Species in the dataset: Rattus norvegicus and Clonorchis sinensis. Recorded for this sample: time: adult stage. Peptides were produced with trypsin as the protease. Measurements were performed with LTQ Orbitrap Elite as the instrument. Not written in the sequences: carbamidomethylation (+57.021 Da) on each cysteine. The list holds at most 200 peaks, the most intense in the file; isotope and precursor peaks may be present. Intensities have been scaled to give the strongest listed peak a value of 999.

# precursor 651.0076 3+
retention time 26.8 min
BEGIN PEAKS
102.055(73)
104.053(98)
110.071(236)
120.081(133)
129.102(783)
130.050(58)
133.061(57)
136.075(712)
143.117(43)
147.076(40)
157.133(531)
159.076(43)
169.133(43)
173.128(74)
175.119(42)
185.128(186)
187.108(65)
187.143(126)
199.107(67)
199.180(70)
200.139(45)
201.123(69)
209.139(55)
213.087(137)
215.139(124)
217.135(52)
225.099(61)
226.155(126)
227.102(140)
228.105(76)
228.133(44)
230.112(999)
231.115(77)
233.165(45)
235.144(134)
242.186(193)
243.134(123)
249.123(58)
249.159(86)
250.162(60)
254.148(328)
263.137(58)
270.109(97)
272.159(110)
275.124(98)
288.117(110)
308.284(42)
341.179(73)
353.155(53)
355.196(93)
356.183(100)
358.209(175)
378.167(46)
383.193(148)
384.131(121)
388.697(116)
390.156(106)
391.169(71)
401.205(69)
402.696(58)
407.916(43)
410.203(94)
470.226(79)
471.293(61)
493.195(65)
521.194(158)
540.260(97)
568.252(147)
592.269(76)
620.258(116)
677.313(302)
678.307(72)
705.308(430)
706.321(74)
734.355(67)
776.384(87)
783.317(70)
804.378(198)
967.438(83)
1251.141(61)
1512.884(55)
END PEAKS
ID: ALMDHHVYLEGTLLKPN - 99%
Elemental formula: C88H139N23O25S
Calculated monoisotopic mass: 1950.0033 Da
Precursor error: -1.2 ppm
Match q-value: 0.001
Precursor neutral mass: 1950.001 Da
Cleavage: one end was not made by the enzyme
Residues whose order the peaks leave open: A1-L2, M3-H5, L9-L13
Peak assignments: 102.055 immonium E, 104.053 immonium M, 110.071 immonium H, 133.061 y1, 136.075 immonium Y, 157.133 a2, 159.076 internal GT, 185.128 b2, 187.143 internal TL-CO, 213.087 y2-NH3, 215.139 internal TL, 226.155 internal KP, 230.112 y2, 231.115 y2 isotope, 235.144 internal VY-CO, 242.186 internal LK, 243.134 internal LE, 254.148 internal GTL-H2O, 263.137 internal VY, 270.109 internal EGT-H2O, 272.159 internal GTL, 275.124 internal HH, 288.117 internal EGT, 341.179 y3-NH3, 353.155 b6 2+, 358.209 y3, 384.131 internal MDH, 401.205 internal LEGT, 402.696 b7 2+, 471.293 y4, 521.194 internal MDHH, 540.260 a5, 568.252 b5, 677.313 a6, 705.308 b6, 776.384 a7, 804.378 b7, 967.438 b8